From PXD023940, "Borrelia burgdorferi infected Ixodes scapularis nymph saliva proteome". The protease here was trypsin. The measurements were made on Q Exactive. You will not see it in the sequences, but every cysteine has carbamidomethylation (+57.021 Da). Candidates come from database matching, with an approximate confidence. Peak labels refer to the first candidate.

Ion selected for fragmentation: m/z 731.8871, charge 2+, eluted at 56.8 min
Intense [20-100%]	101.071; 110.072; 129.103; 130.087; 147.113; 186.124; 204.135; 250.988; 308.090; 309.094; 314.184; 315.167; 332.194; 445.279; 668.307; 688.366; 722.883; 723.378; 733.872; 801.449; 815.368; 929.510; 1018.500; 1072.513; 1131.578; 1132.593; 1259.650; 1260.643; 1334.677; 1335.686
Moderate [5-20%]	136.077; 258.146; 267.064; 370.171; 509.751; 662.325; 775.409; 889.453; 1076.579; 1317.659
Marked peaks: 147.113 y1+ +K, 204.135 y2+ +G, 332.194 y3+ +Q, 445.279 y4+ +L, 688.366 y6+ +NE, 801.449 y7+ +L, 929.510 y8+ +Q, 1076.579 y9+ +F, 1334.677 y12+ +GSN, 186.124 b2+ +KG, 662.325 b6+, 775.409 b7+ +L, 889.453 b8+ +N, 1018.500 b9+ +E, 509.751 b9++, 1131.578 b10+ +L, 1259.650 b11+ +Q, 129.103 y1-H2O+, 130.087 y1-NH3+, 314.184 y3-H2O+, 315.167 y3-NH3+, 1317.659 y12-NH3+, 370.171 b4-NH3+, 722.883 parent-H2O++, 723.378 parent-NH3++, 101.071 immonium Q, 1260.643 b11+ 13C, 1335.686 y12+ 13C
Match: KGSNFQLNELQGK [confident, 99%]
Molecular formula: C63H103N19O21
Monoisotopic mass: 1461.7576 Da
Neutral mass: 1461.760 Da